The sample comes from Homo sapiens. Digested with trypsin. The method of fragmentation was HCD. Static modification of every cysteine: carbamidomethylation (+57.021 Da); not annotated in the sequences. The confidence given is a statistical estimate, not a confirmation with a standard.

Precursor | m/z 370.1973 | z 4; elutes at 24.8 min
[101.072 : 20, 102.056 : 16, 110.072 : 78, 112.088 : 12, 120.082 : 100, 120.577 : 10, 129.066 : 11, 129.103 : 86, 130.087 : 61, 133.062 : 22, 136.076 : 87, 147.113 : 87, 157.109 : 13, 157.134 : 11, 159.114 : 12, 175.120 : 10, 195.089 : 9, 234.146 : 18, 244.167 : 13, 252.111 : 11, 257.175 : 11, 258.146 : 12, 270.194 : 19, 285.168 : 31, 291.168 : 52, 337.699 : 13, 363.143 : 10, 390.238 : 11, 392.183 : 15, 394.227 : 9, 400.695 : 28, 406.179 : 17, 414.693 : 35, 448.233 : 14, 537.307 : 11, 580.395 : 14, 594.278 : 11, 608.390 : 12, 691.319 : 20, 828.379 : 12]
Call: RQYENHIFVGSK
Match probability: 99%
PTMs: none; Chemical formula: C66H100N20O19; Mass error: +8.6 ppm; Share of listed intensity explained: 76%; Bonds covered: 9 of 11; Organism: Homo sapiens; Order not shown by the fragments: R1-Q2, E4-N5
Labelled peaks: 101.07 = imm. Q | 102.06 = imm. E | 110.07 = imm. H | 112.09 = imm. R-NH3 | 120.08 = imm. F | 129.10 = y1-H2O | 130.09 = y1-NH3 | 136.08 = imm. Y | 147.11 = y1 | 234.15 = y2 | 252.11 = int(NH) | 257.18 = a2 | 285.17 = b2 | 291.17 = y3 | 390.24 = y4 | 394.23 = y7++ | 406.18 = b6-NH3++ | 414.69 = b6++ | 448.23 = b3 | 537.31 = y5 | 691.32 = b5 | 828.38 = b6